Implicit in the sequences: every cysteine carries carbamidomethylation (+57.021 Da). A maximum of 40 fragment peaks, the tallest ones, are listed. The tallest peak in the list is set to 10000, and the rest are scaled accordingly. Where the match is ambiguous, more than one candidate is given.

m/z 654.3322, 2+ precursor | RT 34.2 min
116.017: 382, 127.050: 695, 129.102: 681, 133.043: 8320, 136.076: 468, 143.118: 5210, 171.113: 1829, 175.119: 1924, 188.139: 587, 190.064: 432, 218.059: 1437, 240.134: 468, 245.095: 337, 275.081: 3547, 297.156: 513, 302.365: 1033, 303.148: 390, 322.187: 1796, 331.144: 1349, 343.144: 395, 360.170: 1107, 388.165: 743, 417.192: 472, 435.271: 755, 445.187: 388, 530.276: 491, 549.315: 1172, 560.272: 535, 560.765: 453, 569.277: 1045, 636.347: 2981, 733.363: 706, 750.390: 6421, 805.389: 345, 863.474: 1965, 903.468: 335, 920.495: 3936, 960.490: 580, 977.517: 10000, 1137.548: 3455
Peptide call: GLCGGLNSNLFR (confidence 99%)
PTMs: only the fixed ones
Molecular formula: C55H90N18O17S
Error: +3.5 ppm
Intensity explained: 91%
Protein: ATP synthase gamma chain (atpG, Q5ZRA0)
Order not shown by the fragments: G1-L2
Peak annotations:
133.043	imm(C(cam))
143.118	a2
171.113	b2
175.119	y1
190.064	internal-CG-CO
218.059	internal-CG
275.081	internal-CGG
303.148	a3
322.187	y2
331.144	b3
360.170	a4
388.165	b4
417.192	a5
435.271	y3
445.187	b5
549.315	y4
560.272	y10-H2O++
560.765	y10-NH3++
569.277	y10++
636.347	y5
733.363	y6-NH3
750.390	y6
863.474	y7
903.468	y8-NH3
920.495	y8
960.490	y9-NH3
977.517	y9
1137.548	y10

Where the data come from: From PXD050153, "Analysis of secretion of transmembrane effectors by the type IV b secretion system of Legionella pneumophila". The sample analysed here came from Legionella pneumophila. For digestion, trypsin was used. Precursors were fragmented using HCD; instrument: Q Exactive.